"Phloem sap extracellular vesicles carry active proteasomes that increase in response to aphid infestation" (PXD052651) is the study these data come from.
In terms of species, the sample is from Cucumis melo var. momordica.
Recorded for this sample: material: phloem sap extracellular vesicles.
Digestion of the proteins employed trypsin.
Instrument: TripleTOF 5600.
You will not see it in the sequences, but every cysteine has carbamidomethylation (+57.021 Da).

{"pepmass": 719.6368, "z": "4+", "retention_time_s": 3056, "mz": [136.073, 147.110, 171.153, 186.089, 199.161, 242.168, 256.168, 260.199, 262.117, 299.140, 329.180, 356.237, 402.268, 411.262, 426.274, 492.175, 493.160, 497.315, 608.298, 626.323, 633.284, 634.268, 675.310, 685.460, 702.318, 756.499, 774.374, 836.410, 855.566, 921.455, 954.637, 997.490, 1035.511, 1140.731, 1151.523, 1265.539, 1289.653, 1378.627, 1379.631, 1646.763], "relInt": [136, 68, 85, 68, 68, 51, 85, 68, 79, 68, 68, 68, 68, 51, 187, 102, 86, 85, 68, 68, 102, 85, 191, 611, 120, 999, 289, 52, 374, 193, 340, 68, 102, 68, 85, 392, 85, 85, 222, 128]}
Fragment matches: y2 260.199; y4 402.268; y7 685.460; y8 756.499; y9 855.566; y10 954.637; y12 1140.731; b6 675.310; b7 774.374; b8 921.455; b11 1265.539; b11++ 633.284; b12 1378.627; b15-H2O 1646.763; int(LAA) 256.168; int(FN) 262.117; int(FNDD) 492.175; imm Y 136.073
Rank 1: YSSSHLVFNDDIQGTASVVVAGLLAALK
Chance of being right: 0.90
Close rivals: none
Theoretical neutral mass: 2874.5127 Da
Precursor mass error: +1.9 ppm
Share of listed intensity explained: 69%
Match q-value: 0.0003
Source protein: Malic enzyme (E6C27_scaffold82G003800, A0A5A7VH34)
Position in protein: 295-322
Neutral mass: 2874.518 Da
Residues whose order the peaks leave open: Y1-L6, N9-D11, Q13-A16, S17-V18, G22-L24, L27-K28